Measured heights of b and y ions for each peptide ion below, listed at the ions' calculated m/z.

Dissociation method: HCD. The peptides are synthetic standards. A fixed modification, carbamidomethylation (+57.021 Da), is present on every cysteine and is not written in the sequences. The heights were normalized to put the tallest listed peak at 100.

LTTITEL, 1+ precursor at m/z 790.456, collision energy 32
215.139[100] = b2,261.145[18] = y2,316.187[100] = b3,362.192[43] = y3,429.271[21] = b4,475.276[7] = y4,530.318[25] = b5,659.361[14] = b6

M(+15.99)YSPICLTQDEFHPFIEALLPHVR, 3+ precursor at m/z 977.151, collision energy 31
175.119[13] = y1,274.187[3] = y2,311.106[100] = b2,398.138[49] = b3,495.191[3] = b4,508.299[48] = y4,608.275[3] = b5,621.383[15] = y5
646.380[4] = y11(2+),714.909[3] = y12(2+),734.467[8] = y6,805.504[13] = y7,852.965[4] = y14(2+),910.478[6] = y15(2+),934.547[15] = y8,974.507[4] = y16(2+)
1025.031[22] = y17(2+),1047.631[10] = y9,1081.573[16] = y18(2+),1161.589[35] = y19(2+),1194.699[8] = y10,1218.131[6] = y20(2+),1266.657[48] = y21(2+),1291.752[81] = y11
1310.173[16] = y22(2+),1328.632[4] = b22(2+),1428.811[13] = y12,1575.879[5] = y13,1704.922[3] = y14,1819.949[2] = y15

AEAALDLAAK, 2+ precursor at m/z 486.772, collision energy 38
147.113[15] = y1,201.087[100] = b2,218.150[30] = y2,272.124[27] = b3,289.187[38] = y3,343.161[2] = b4,402.271[34] = y4,517.298[36] = y5
630.382[28] = y6,701.419[24] = y7,772.456[35] = y8,901.499[1] = y9

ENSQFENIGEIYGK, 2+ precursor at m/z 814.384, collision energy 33
147.113[14] = y1,204.134[69] = y2,244.093[28] = b2,331.125[12] = b3,367.198[100] = y3,459.183[4] = b4,480.282[46] = y4,606.252[6] = b5
609.324[11] = y5,666.346[85] = y6,735.294[2] = b6,779.430[25] = y7,849.337[1] = b7,893.473[35] = y8,962.421[2] = b8,1022.515[35] = y9
1169.584[40] = y10,1297.642[4] = y11,1384.674[7] = y12

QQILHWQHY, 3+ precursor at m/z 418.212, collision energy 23
182.081[20] = y1,257.124[3] = b2,310.679[2] = b5(2+),317.143[3] = y4(2+),319.140[14] = y2,370.208[1] = b3,385.672[49] = y5(2+),442.214[100] = y6(2+)
447.199[6] = y3,498.756[85] = y7(2+),536.278[10] = b8(2+),562.785[11] = y8(2+),633.278[26] = y4,770.337[7] = y5,883.421[1] = y6